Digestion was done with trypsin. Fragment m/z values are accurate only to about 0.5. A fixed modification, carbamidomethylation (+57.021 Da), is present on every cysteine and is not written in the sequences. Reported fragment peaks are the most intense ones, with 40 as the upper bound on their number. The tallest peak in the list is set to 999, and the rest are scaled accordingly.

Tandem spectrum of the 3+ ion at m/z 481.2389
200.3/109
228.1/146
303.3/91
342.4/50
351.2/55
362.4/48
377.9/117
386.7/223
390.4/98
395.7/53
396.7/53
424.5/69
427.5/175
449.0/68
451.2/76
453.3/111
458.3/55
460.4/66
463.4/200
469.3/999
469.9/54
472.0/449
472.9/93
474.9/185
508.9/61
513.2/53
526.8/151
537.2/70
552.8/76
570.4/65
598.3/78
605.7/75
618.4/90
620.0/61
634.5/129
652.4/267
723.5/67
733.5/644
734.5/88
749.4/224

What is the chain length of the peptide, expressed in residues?
13 residues long.

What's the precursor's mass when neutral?
1440.695 Da, where the mass equals 3 times (m/z − 1.00728).

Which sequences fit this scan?
* RSLSTSSADFSQR [very high]

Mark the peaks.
[(303.3, "y2"), (390.4, "y3"), (537.2, "y4"), (652.4, "y5"), (723.5, "y6"), (362.4, "y6^2"), (395.7, "b8^2"), (453.3, "b9^2"), (526.8, "b10^2"), (570.4, "b11^2"), (386.7, "b8-H2O^2"), (634.5, "b12^2 or y12-H2O^2")]